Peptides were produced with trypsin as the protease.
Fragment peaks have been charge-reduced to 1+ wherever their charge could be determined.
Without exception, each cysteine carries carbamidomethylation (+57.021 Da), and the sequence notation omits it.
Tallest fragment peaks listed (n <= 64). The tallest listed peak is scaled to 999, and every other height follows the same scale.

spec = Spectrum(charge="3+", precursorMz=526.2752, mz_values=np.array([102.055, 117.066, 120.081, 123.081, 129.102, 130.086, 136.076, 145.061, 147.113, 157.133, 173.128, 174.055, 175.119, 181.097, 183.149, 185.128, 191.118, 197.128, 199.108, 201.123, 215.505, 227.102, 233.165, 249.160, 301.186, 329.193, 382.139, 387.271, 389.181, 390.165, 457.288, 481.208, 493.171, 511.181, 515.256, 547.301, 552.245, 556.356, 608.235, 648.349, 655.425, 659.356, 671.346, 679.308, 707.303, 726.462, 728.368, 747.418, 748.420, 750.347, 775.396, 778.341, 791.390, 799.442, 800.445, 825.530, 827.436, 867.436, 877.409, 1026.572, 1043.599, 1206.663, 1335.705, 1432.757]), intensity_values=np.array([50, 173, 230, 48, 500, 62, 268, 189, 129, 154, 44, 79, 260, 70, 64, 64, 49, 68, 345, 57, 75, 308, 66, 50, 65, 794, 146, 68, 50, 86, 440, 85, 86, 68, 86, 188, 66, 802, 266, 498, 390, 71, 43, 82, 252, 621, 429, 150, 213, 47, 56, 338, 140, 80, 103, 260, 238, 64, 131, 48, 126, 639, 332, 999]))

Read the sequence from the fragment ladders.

The precursor appears at m/z 526.2752 with charge 3+; its neutral mass is 1575.804 Da.

With water plus a proton (19.018) as the starting point, the y ladder from the C-terminus reads:
y1 175.119: +156.101 = R
y3 329.193: +154.074 = a gap that fits G + P (order open)
y4 457.288: +128.095 = K
y5 556.356: +99.068 = V
y6 655.425: +99.069 = V
y7 726.462: +71.037 = A
y8 825.530: +99.068 = V
y 1043.599: +218.069 = a gap that fits A + M(+15.99), or M + S (order open)
y 1206.663: +163.064 = Y
y 1335.705: +129.042 = E
y 1432.757: +97.052 = P
The last y ion falls 144.05 short of MH+, which corresponds to a gap that fits G + S (order open)

Together the steps give <gap 144.05>PEY<gap 218.069>VAVVK<gap 154.074>R, with each open stretch written as its mass.

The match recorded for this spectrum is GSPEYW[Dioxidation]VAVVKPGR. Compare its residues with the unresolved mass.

GS accounts for the 144.05 gap (calc. 144.053).
W[Dioxidation] accounts for the 218.069 gap (calc. 218.069).
PG accounts for the 154.074 gap (calc. 154.074).
Calculated mass 1575.805 Da; observed 1575.804 Da.

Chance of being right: 90%
Assignments: 102.055 immonium E, 117.066 a2, 136.076 immonium Y, 145.061 b2, 175.119 y1, 199.108 int(PE-CO), 227.102 int(PE), 329.193 y3, 382.139 int(YW[Dioxidation]), 389.181 int(W[Dioxidation]VA), 390.165 int(PEY), 457.288 y4, 481.208 int(YW[Dioxidation]V), 493.171 int(EYW[Dioxidation]-H2O), 511.181 int(EYW[Dioxidation]), 552.245 int(YW[Dioxidation]VA), 556.356 y5, 608.235 int(PEYW[Dioxidation]), 655.425 y6, 659.356 y11-H2O^2+, 707.303 int(PEYW[Dioxidation]V), 726.462 y7, 778.341 int(PEYW[Dioxidation]VA), 825.530 y8, 1026.572 y9-NH3, 1043.599 y9, 1206.663 y10, 1335.705 y11, 1432.757 y12